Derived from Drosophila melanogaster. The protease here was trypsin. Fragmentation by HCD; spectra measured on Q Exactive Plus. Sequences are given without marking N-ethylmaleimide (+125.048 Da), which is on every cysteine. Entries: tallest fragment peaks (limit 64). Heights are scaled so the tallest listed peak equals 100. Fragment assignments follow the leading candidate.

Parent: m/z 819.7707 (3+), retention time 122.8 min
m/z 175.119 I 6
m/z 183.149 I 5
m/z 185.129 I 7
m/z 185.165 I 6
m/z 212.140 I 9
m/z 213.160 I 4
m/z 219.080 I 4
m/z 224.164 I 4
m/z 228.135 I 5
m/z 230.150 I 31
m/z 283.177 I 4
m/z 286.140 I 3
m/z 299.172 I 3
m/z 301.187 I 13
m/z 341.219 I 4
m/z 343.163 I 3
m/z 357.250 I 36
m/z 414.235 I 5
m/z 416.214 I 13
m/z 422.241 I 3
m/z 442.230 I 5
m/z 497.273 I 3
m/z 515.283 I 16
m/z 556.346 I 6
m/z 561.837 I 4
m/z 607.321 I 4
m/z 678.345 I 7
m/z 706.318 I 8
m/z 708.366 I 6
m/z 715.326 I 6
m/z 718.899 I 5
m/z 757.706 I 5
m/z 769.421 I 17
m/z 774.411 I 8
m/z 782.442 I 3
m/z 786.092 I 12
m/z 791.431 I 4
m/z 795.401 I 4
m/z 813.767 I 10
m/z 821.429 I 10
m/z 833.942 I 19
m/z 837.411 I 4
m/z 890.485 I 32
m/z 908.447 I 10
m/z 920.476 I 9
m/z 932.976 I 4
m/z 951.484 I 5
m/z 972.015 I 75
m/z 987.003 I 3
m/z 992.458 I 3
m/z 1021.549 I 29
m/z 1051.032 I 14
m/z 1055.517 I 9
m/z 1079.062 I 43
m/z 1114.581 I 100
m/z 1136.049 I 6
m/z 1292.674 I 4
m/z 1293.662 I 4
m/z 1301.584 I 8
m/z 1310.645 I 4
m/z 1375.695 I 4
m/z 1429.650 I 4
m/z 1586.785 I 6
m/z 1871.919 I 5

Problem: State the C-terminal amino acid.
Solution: Lysine, symbol K.

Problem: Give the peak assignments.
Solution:
y(3) +PLK: 357.250
y(5) +AQ: 556.346
y(7) +PE: 782.442
y(10)^2+ +LRA: 561.837
y(13)^2+ +GQE: 718.899
y(14)^2+ +T: 769.421
y(15)^2+ +E: 833.942
y(16)^2+ +L: 890.485
y(17)^2+ +Y: 972.015
y(18)^2+ +V: 1021.549
y(19)^2+ +D: 1079.062
y(20)^2+ +A: 1114.581
y(21)^3+ +K: 786.092
b(2) +TK: 230.150
b(3) +A: 301.187
b(4) +D: 416.214
b(5) +V: 515.283
b(6) +Y: 678.345
b(7) +L: 791.431
b(8) +E: 920.476
b(17)^2+: 951.484
b(18)^2+ +A: 987.003
b(19)^2+ +Q: 1051.032
b(2)-H2O: 212.140
b(3)-H2O: 283.177
b(5)-H2O: 497.273
b(7)-NH3: 774.411
p-H2O^3+: 813.767
internal-ADV: 286.140
internal-KADV: 414.235

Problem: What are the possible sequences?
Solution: TKADVYLETGQELRAPEAQPLK
Match probability: 0.99